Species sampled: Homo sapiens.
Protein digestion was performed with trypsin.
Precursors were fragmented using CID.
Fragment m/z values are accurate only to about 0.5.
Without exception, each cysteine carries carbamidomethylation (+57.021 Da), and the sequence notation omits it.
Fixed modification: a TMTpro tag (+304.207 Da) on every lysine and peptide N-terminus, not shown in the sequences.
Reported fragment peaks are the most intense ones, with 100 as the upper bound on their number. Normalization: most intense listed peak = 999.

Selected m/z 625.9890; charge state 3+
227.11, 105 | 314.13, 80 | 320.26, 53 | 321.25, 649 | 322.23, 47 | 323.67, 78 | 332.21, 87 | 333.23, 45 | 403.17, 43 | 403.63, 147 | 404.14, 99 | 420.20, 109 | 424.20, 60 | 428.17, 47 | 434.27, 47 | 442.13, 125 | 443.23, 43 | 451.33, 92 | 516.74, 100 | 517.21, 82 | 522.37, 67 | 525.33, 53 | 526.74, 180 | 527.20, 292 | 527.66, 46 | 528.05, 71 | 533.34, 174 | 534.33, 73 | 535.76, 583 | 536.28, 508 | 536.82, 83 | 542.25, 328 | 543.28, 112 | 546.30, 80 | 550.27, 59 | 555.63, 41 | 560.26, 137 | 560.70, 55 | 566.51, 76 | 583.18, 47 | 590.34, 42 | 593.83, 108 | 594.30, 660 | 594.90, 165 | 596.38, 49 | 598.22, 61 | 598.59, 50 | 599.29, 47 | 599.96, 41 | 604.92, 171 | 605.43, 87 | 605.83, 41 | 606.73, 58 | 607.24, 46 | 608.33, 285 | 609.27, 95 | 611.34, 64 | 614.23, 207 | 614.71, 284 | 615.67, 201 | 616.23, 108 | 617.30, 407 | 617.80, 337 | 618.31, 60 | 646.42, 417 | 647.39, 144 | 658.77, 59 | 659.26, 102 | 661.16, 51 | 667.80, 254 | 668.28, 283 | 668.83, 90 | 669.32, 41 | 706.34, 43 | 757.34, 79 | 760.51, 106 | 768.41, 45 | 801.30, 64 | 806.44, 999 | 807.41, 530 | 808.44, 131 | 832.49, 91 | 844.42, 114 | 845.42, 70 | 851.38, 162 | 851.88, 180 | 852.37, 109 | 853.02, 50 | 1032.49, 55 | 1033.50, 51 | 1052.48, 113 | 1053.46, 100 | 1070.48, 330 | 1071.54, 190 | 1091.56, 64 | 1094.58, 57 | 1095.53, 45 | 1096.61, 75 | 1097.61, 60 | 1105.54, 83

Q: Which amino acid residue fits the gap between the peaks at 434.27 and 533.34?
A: The separation is 99.07, consistent with valine (V) at residue mass 99.07.

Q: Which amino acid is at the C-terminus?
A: Arginine, i.e. R.

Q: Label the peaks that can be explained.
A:
m/z 434.27: b1
m/z 533.34: b2
m/z 534.33: b2 iso1
m/z 535.76: y10++
m/z 542.25: y5
m/z 543.28: y5 iso1
m/z 560.26: b7++
m/z 611.34: y6-H2O
m/z 616.23: y11++
m/z 646.42: b3
m/z 647.39: b3 iso1
m/z 667.80: b9++
m/z 757.34: y7
m/z 806.44: b4
m/z 807.41: b4 iso1
m/z 844.42: y8
m/z 845.42: y8 iso1
m/z 851.88: b13++
m/z 1032.49: b6
m/z 1052.48: y10-H2O
m/z 1070.48: y10
m/z 1071.54: y10 iso1

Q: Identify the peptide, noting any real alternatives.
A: EVLCPESQSPNGVR
Probability correct: 99%

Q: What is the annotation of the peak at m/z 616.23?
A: The peak at m/z 616.23 comes from y11++, that is, the last 11 residues (CPESQSPNGVR), charge 2+.

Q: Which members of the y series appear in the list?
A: y5, y7, y8, y10 and y11.

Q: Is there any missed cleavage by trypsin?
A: None present.

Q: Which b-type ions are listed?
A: b1, b2, b3, b4, b6, b7, b9 and b13.